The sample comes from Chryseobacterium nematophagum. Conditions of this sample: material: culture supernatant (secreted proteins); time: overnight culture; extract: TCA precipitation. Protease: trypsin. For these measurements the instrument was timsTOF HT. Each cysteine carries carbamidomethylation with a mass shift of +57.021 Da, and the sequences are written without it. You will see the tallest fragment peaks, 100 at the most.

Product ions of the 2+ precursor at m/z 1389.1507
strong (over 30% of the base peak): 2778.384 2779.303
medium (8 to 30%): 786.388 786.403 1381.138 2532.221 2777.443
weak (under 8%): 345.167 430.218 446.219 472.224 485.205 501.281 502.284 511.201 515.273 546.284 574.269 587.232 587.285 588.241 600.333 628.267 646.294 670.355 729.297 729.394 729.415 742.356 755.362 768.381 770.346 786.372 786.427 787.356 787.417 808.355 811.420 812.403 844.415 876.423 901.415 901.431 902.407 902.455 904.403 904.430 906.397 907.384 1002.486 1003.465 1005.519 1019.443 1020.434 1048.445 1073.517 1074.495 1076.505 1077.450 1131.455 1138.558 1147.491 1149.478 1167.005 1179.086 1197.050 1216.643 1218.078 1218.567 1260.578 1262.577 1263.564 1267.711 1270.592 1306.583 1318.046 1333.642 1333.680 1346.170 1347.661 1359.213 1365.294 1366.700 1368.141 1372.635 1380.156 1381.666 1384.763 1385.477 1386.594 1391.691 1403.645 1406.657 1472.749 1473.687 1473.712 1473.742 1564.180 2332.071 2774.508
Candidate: NMVTGAAQMDGAILVCAATDGPMPQTR with an M+1 precursor (about even)
Peaks accounted for:
b3 345.167
y4 501.281
y4 isotope 502.284
b6 574.269
b7-NH3 628.267
b8-H2O 755.362
y7-H2O 768.381
y7 786.388
y8 901.415
b9 904.403
y9 1002.486
b10 1019.443
y10 1073.517
b12 1147.491
b13 1260.578
parent-NH3++ 1380.156
y13-NH3 1386.594
y13 1403.645
b15 1472.749
b15 isotope 1473.742